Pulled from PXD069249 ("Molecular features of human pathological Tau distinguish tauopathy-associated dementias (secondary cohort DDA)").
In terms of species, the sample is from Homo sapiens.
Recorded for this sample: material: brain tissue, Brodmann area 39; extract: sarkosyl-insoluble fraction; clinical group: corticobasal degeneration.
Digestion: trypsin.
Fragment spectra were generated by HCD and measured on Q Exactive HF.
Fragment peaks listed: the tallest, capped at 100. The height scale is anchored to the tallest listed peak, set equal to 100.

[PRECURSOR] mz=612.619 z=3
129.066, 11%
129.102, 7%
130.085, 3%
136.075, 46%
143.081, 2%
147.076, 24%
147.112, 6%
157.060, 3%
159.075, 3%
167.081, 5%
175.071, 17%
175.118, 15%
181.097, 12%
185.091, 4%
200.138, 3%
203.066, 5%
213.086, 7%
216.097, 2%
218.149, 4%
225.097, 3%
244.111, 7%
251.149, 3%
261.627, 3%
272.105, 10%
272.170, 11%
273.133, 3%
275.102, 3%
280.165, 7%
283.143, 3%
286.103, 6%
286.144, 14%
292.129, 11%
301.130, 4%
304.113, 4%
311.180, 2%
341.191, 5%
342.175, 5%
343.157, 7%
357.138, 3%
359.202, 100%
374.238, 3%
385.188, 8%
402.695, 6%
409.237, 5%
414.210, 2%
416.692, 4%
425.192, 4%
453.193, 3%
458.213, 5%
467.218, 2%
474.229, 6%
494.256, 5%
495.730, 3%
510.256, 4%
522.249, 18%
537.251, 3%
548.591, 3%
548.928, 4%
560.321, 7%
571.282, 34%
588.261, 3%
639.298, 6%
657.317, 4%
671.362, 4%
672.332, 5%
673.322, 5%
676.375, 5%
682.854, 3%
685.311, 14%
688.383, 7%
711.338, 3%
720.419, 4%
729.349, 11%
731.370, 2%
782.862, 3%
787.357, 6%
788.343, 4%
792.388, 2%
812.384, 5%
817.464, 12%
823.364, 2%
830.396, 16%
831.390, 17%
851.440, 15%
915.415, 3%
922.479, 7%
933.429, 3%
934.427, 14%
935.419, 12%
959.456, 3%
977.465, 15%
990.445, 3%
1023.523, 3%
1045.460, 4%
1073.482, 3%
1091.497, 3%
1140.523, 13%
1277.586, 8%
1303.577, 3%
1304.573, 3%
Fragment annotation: 175.118 -> y1 +R; 359.202 -> y3 +PS; 474.229 -> y4 +D; 571.282 -> y5 +P; 286.144 -> y5^2; 672.332 -> y6 +T; 729.349 -> y7 +G; 830.396 -> y8 +T; 977.465 -> y9 +F; 1140.523 -> y10 +Y; 1277.586 -> y11 +H; 639.298 -> y11^2; 782.862 -> y13^2 +C[Propionamide]I; 831.390 -> y14^2 +P; 175.071 -> b2 +SS; 341.191 -> y3-18; 342.175 -> y3-17; 711.338 -> y7-18; 812.384 -> y8-18; 959.456 -> y9-18; 157.060 -> b2-18; 147.076 -> a2; 159.075 -> int. TG; 167.081 -> int. SP-18; 185.091 -> int. SP; 213.086 -> int. PD; 244.111 -> int. PC[Propionamide]-28; 251.149 -> int. IH; 272.105 -> int. PC[Propionamide]; 273.133 -> int. HY-28; 301.130 -> int. HY; 385.188 -> int. PC[Propionamide]I; 414.210 -> int. IHY; 425.192 -> int. C[Propionamide]IH; 522.249 -> int. PC[Propionamide]IH; 588.261 -> int. C[Propionamide]IHY; 685.311 -> int. PC[Propionamide]IHY; 136.075 -> Y immonium
Proposed sequence: SSPC[Propionamide]IHYFTGTPDPSR [0.99]
Modifications: propionamide on C4; Molecular formula: C80H118N22O26S; Calculated monoisotopic mass: 1834.8308 Da; Intensity explained: 60%; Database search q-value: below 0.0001; From protein: Secernin-1 (SCRN1, Q12765); Taxon: Homo sapiens; Neutral mass: 1834.835 Da; Order taken from the database: C4-I5, P14-S15
Looks chimeric with: SDTAYQWNLK/2 at m/z 613.30, with 147.112 -> y1; 203.066 -> b2; 304.113 -> b3; 374.238 -> y3; 560.321 -> y4; 851.440 -> y6; 922.479 -> y7; 1023.523 -> y8